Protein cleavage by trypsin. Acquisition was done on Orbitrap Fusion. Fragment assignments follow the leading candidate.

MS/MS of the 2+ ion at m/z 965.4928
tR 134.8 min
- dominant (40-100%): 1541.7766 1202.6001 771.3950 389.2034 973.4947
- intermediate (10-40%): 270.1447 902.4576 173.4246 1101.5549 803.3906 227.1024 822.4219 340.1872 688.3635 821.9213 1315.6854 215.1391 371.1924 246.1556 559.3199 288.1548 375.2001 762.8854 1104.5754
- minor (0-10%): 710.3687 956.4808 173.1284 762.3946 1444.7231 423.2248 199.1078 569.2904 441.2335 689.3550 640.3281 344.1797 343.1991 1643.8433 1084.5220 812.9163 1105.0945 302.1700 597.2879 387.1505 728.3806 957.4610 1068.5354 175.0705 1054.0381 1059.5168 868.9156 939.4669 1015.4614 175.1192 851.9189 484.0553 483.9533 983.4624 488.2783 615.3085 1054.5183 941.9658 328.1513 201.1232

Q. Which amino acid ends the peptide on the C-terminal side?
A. Arginine (R).

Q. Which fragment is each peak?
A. 173.1284 [SL-CO internal]; 175.0705 [b(2)]; 175.1192 [y(1)]; 199.1078 [TP internal]; 201.1232 [SL internal]; 215.1391 [LT internal]; 227.1024 [PE internal]; 246.1556 [y(2)]; 270.1447 [b(3)-H2O]; 288.1548 [b(3)]; 302.1700 [SLT internal]; 328.1513 [TPE internal]; 340.1872 [PEI internal]; 343.1991 [ITQ internal]; 344.1797 [EIT internal]; 371.1924 [b(4)-H2O]; 375.2001 [y(3)]; 389.2034 [b(4)]; 441.2335 [LTPE internal]; 488.2783 [y(4)]; 559.3199 [y(5)]; 569.2904 [PEITQ internal]; 597.2879 [b(6)-H2O]; 640.3281 [PEITQA internal]; 688.3635 [y(6)]; 710.3687 [b(7)-H2O]; 728.3806 [b(7)]; 762.3946 [y(14)-H2O^2]; 762.8854 [y(14)-NH3^2]; 771.3950 [y(14)^2]; 803.3906 [y(7)]; 812.9163 [y(15)-H2O^2]; 821.9213 [y(15)^2]; 822.4219 [y(15)^2+i]; 902.4576 [y(8)]; 956.4808 [prec-H2O^2]; 973.4947 [y(9)]; 1084.5220 [y(10)-NH3]; 1101.5549 [y(10)]; 1202.6001 [y(11)]; 1315.6854 [y(12)]; 1444.7231 [y(13)]; 1541.7766 [y(14)]

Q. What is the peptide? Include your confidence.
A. SSLTPEITQAVDEALEAR
Chance of being right: 0.99

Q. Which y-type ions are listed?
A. y1, y2, y3, y4, y5, y6, y7, y8, y9, y10, y11, y12, y13, y14 and y15.

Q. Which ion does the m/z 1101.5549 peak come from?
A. The ion y(10) accounts for m/z 1101.5549: the last 10 residues (QAVDEALEAR), charge 1+.

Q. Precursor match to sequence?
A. That is an error of +1.0 ppm, since the calculated m/z is 965.4918.

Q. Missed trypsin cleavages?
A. Missed cleavages: none.